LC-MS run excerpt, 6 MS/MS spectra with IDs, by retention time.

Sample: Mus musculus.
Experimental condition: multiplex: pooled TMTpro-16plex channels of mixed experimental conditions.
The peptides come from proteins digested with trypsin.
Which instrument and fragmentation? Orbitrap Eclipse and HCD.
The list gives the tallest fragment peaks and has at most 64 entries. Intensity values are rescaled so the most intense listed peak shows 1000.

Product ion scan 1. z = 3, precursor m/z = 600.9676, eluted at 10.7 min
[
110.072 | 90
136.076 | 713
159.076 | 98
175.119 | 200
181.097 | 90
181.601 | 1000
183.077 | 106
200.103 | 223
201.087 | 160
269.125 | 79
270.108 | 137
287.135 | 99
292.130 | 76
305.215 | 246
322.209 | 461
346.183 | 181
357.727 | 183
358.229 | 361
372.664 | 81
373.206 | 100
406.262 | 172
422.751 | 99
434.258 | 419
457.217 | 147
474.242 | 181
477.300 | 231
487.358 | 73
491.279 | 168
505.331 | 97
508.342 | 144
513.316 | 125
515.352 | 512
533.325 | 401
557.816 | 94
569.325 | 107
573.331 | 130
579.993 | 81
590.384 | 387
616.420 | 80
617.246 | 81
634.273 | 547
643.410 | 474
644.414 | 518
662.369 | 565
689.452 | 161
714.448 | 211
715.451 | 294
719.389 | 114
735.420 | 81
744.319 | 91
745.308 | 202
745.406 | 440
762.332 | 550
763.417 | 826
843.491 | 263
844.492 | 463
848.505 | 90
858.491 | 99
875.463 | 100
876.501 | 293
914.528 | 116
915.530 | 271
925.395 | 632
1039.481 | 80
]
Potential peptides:
1. [TMTpro]-EVETLYQC[Carbamidomethyl]QGNR - almost certain, 99%
PTMs: a TMTpro tag on the N-terminus and carbamidomethylation on C8
Molecular formula: C69[13C]7H122N20[15N]2O26S
Source protein: MAP kinase-interacting serine/threonine-protein kinase 1 (Mknk1, O08605)
Order taken from the database: G10-N11
Peaks accounted for:
y1 175.12
y3 346.18
y4 474.24
y5 634.27
y6 762.33
y7 925.40
b1 434.26
b2 533.33
b3 662.37
b4 763.42
b5 876.50
y4-NH3 457.22
y5-NH3 617.25
y6-NH3 745.31
b4-H2O 745.41
b5-H2O 858.49
a1 406.26
a2 505.33
a4 735.42
a5 848.51
YQ internal 292.13
immonium Y 136.08
cleaved tag 305.22

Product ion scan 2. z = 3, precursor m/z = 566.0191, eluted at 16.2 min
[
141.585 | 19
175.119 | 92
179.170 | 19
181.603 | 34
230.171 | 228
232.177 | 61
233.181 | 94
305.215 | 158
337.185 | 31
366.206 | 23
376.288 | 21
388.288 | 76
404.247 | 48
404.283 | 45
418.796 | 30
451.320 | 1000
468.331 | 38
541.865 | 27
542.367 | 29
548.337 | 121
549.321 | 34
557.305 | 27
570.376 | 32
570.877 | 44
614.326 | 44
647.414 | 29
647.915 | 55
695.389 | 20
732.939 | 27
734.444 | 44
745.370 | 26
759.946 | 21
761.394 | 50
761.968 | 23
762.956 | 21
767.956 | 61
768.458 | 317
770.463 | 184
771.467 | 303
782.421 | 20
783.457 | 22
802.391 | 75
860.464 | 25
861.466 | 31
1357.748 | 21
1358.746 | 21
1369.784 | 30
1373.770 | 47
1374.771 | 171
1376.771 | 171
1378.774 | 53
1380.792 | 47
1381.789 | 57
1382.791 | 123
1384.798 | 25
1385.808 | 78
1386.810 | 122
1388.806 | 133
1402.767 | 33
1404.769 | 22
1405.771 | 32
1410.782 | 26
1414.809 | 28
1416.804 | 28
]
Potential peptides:
1. [TMTpro]-VK[TMTpro]VFGPGVER - highly likely, 90%
PTMs: a TMTpro tag on the N-terminus and a TMTpro tag on K2
Molecular formula: C66[13C]14H132N16[15N]4O19
Source protein: Filamin-B (Flnb, Q80X90)
Order taken from the database: P6-G7, V8-E9
Peaks accounted for:
y1 175.12
y5 557.31
y6 614.33
y7 761.39
y8 860.46
b1 404.28
b2²⁺ 418.80
b3²⁺ 468.33
b4²⁺ 541.87
b5²⁺ 570.38
b7²⁺ 647.41
a1 376.29
cleaved tag 305.22
b4²⁺ M+1 542.37
b5²⁺ M+1 570.88

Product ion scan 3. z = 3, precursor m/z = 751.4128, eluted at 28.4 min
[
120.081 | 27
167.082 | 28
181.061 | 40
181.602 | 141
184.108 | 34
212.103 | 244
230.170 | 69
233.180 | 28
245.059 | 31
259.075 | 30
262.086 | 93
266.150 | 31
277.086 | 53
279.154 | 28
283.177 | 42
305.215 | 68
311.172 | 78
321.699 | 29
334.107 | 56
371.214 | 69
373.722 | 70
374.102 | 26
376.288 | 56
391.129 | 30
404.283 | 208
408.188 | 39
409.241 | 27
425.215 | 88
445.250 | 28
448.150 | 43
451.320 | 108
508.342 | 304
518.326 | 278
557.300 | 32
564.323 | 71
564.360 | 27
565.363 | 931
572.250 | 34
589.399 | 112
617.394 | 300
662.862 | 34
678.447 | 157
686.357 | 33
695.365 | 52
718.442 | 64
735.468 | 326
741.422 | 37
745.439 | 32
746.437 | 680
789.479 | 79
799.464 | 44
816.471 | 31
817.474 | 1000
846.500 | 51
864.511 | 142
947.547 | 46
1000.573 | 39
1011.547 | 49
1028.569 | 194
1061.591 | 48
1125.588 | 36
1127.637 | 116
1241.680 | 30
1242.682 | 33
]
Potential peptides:
1. [TMTpro]-VNVEAPNVNM[Oxidation]EGLGGK[TMTpro] - almost certain, 99%
PTMs: a TMTpro tag on the N-terminus, oxidation on M10 and a TMTpro tag on K16
Molecular formula: C84[13C]14H164N22[15N]4O31S
Source protein: AHNAK nucleoprotein (Ahnak, E9Q616)
Order taken from the database: P6-N7
Peaks accounted for:
y1 451.32
y2 508.34
y3 565.36
y4 678.45
y5 735.47
y6 864.51
y7 1011.55
y8 1125.59
b1 404.28
b2 518.33
b3 617.39
b4 746.44
b5 817.47
b7 1028.57
b8 1127.64
b9 1241.68
y5-NH3 718.44
y6-H2O 846.50
y7-CH4SO 947.55
y8-CH4SO 1061.59
b5-H2O 799.46
a1 376.29
a3 589.40
a5 789.48
a7 1000.57
PN-CO internal 184.11
PN internal 212.10
M[Oxidation]E-H2O internal 259.08
NM[Oxidation] internal 262.09
M[Oxidation]E internal 277.09
PNV internal 311.17
M[Oxidation]EG internal 334.11
NM[Oxidation]E internal 391.13
PNVN internal 425.22
NM[Oxidation]EG internal 448.15
PNVNM[Oxidation] internal 572.25
cleaved tag 305.22
b9 M+1 1242.68

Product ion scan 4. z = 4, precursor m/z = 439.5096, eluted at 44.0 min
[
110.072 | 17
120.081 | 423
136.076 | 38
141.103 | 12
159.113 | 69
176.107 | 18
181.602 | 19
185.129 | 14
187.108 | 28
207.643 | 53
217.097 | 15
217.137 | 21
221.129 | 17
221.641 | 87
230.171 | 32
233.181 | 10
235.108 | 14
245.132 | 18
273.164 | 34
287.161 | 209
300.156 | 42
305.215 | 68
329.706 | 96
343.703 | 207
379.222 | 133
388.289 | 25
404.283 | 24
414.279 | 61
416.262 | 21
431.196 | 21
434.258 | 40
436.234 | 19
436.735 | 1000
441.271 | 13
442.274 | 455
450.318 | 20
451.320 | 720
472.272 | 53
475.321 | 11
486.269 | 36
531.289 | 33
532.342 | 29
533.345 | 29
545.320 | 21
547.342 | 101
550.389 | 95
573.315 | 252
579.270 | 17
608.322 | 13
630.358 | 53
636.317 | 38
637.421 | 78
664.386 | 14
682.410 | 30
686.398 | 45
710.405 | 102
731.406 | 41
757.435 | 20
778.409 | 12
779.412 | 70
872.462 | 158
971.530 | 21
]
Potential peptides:
1. [TMTpro]-HMLADVFSVK[TMTpro] - almost certain, 99%
PTMs: a TMTpro tag on the N-terminus and a TMTpro tag on K10
Molecular formula: C68[13C]14H133N15[15N]4O20S
Source protein: Translin-associated protein X (Tsnax, Q9QZE7)
Order taken from the database: none
Peaks accounted for:
y1 451.32
y2 550.39
y3 637.42
b1 442.27
b1²⁺ 221.64
b2 573.32
b2²⁺ 287.16
b3 686.40
b3²⁺ 343.70
b4 757.44
b4²⁺ 379.22
b5 872.46
b5²⁺ 436.74
b6 971.53
b6²⁺ 486.27
a1 414.28
a2 545.32
SV-CO internal 159.11
LA internal 185.13
SV internal 187.11
FS-H2O internal 217.10
ML-CO internal 217.14
FS internal 235.11
ML internal 245.13
LAD internal 300.16
MLAD internal 431.20
immonium H 110.07
immonium F 120.08
cleaved tag 305.22

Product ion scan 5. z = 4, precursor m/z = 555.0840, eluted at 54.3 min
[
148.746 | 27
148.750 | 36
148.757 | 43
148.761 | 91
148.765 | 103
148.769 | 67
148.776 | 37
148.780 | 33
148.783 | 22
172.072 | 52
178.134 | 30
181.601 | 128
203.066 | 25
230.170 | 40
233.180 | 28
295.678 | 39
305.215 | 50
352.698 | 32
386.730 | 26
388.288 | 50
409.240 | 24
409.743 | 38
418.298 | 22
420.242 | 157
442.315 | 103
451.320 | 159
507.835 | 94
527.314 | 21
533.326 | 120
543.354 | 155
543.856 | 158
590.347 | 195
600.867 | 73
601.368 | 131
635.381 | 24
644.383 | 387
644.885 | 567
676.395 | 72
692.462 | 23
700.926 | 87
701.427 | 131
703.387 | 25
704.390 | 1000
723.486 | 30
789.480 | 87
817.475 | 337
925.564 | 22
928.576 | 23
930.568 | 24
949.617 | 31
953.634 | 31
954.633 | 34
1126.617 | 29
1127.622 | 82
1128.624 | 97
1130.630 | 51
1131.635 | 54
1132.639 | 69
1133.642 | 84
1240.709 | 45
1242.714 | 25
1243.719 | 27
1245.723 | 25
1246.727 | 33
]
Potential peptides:
1. [TMTpro]-DIGNIISDAMK[TMTpro]K[TMTpro] - almost certain, 99%
PTMs: a TMTpro tag on the N-terminus, a TMTpro tag on K11 and a TMTpro tag on K12
Molecular formula: C79[13C]21H172N18[15N]6O28S
Source protein: 60 kDa heat shock protein, mitochondrial (Hspd1, P63038)
Order taken from the database: none
Peaks accounted for:
y1 451.32
y2²⁺ 442.32
y3²⁺ 507.84
y4²⁺ 543.35
y5²⁺ 600.87
y6²⁺ 644.38
y7²⁺ 700.93
b1 420.24
b2 533.33
b3 590.35
b4 704.39
b5 817.48
y6-H2O²⁺ 635.38
a4 676.40
a5 789.48
GN internal 172.07
SD internal 203.07
cleaved tag 305.22
y4²⁺ M+1 543.86
y6²⁺ M+1 644.89
y7²⁺ M+1 701.43

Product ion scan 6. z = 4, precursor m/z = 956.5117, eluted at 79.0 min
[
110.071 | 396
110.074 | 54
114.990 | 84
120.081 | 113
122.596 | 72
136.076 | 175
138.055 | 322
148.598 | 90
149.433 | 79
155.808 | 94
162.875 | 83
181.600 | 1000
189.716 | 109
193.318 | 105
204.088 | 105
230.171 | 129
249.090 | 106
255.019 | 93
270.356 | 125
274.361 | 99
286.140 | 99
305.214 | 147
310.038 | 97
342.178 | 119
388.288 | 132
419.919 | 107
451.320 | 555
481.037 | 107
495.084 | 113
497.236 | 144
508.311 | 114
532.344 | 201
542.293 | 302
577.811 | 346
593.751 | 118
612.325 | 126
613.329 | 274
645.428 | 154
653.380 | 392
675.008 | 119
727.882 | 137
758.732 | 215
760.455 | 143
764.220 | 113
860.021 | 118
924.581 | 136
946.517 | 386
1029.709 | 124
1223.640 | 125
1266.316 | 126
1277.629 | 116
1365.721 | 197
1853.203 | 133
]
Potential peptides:
1. [TMTpro]-NLIDEGHAATQLVNQLHDAIIENENLSDK[TMTpro] - highly likely, 90%
PTMs: a TMTpro tag on the N-terminus and a TMTpro tag on K29
Molecular formula: C152[13C]14H270N42[15N]4O56
Source protein: Replication factor C subunit 4 (Rfc4, Q99J62)
Order taken from the database: N1-L2, E5-G6, T10-Q11, L12-D18, A19-I20, I21-L26, S27-D28
Peaks accounted for:
y1 451.32
y3 653.38
y9 1365.72
b2 532.34
b3 645.43
b4 760.46
b6 946.52
b7²⁺ 542.29
b8²⁺ 577.81
b9²⁺ 613.33
b11²⁺ 727.88
b18³⁺ 758.73
VNQ internal 342.18
immonium H 110.07
cleaved tag 305.21